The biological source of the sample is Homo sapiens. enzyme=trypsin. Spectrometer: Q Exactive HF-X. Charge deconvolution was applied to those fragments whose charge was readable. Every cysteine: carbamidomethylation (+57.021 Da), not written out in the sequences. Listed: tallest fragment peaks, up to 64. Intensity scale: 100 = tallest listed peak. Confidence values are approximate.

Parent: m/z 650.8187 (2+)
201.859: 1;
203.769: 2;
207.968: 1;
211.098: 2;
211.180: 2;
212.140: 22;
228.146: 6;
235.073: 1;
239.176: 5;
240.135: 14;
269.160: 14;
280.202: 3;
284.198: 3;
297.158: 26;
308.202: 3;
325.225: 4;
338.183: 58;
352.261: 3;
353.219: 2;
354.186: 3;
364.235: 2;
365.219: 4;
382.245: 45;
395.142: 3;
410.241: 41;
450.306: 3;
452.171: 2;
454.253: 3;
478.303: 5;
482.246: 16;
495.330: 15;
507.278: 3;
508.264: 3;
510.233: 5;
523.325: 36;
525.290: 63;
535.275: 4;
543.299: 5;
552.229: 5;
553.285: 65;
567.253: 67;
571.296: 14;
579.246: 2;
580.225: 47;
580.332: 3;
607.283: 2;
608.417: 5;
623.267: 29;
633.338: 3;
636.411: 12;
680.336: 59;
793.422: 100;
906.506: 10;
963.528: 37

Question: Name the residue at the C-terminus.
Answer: That is arginine (R).

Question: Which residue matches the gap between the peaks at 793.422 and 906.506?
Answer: The gap amounts to 113.084; the matching residue is leucine or isoleucine (L/I) at residue mass 113.084.

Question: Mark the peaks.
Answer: 338.183 -> y2 +YR, 510.233 -> y4 +GD, 567.253 -> y5 +G, 680.336 -> y6 +L, 793.422 -> y7 +L, 906.506 -> y8 +I, 963.528 -> y9 +G, 240.135 -> b3-H3PO4, 297.158 -> b4-H3PO4, 410.241 -> b5-H3PO4, 523.325 -> b6-H3PO4, 636.411 -> b7-H3PO4, 284.198 -> LGI internal

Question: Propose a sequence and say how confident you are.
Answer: GS[+79.9663]LGILLGGDYR
Certainty: 99%

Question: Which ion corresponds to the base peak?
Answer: The peak at m/z 793.422 is y7: the last 7 residues (LLGGDYR), charge 1+.